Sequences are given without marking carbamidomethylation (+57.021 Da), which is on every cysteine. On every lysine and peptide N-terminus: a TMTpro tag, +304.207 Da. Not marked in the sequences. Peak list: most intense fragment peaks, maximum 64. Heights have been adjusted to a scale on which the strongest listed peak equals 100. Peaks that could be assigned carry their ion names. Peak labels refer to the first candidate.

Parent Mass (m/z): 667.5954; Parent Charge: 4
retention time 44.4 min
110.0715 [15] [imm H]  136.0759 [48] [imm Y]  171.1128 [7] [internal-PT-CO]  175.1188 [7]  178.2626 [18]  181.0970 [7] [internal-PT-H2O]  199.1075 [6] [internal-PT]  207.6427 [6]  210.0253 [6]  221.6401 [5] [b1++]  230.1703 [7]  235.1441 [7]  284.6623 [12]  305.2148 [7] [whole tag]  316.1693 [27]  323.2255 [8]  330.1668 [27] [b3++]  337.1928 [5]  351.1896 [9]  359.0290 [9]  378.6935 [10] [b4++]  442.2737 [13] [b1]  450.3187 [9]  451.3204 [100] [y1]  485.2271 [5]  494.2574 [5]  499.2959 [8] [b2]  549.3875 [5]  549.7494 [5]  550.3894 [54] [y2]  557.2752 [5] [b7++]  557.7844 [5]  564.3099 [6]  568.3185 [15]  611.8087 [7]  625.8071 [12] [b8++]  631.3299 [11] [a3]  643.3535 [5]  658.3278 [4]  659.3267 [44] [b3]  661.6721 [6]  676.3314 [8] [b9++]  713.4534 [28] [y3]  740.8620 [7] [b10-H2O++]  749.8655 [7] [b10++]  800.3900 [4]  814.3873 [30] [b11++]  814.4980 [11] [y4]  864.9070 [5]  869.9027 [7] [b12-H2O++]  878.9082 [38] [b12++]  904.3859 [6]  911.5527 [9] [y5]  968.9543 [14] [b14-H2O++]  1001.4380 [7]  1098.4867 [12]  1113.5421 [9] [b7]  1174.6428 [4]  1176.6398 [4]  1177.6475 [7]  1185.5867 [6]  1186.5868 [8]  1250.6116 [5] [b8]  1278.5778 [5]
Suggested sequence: HGCPPPYHTFEEPTYVK (0.99)
Modifications: only the fixed ones
Molecular formula: C111[13C]14H181N25[15N]4O33S
Precursor mass error: +2.9 ppm
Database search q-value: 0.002
Measured neutral mass: 2666.352 Da
Termini: one end was not made by the enzyme
Stretches of unproven order: P5-Y7

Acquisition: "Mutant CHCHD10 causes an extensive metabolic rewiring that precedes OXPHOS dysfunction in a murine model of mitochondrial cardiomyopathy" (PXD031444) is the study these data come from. Sample origin: Mus musculus. Sample conditions: material: heart. The protein sample was treated with trypsin for digestion. Mass spectrometer Orbitrap Fusion Lumos, fragmentation HCD.